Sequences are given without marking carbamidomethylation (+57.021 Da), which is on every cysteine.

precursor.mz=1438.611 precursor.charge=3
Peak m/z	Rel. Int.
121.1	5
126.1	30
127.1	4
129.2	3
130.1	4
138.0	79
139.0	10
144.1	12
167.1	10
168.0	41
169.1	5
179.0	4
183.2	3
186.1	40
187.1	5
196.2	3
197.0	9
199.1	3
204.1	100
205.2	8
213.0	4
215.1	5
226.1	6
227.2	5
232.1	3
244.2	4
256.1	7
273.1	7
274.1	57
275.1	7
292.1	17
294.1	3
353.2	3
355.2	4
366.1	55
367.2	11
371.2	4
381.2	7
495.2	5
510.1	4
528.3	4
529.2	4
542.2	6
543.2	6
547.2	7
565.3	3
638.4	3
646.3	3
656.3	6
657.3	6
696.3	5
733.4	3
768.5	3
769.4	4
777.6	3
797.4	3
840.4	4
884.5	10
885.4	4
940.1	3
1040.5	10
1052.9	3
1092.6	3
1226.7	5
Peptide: no confident match
Precursor neutral mass: 4312.811 Da

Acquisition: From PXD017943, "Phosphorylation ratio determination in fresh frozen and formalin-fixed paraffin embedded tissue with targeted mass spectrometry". The sample derives from Homo sapiens. Sample details: material: fresh frozen brain tissue; clinical group: normal brain. Spectra were acquired on Orbitrap Fusion Lumos. MS2 resolution: low (0.5 m/z tolerance).